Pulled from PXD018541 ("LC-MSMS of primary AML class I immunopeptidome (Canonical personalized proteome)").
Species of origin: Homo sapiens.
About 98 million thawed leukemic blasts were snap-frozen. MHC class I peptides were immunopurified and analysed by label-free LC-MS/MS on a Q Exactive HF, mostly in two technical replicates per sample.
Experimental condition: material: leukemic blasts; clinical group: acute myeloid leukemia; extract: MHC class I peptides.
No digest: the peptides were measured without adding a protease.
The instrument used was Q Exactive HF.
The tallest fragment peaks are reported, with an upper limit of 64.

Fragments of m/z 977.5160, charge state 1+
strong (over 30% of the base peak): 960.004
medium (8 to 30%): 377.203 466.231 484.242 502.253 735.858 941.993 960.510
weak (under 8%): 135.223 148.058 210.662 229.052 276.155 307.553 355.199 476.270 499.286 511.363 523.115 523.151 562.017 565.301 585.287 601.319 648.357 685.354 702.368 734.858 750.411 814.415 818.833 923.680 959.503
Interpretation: EVTTAVTEK (prob. 0.99)
Molecular formula: C41H72N10O17
Cleavages seen: 4 of 8
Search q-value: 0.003
Annotated peaks: y2 at 276.155 | y3 at 377.203 | y4 at 476.270 | b5-H2O at 484.242 | b5 at 502.253 | b6 at 601.319 | y6 at 648.357 | b7 at 702.368 | prec-H2O at 959.503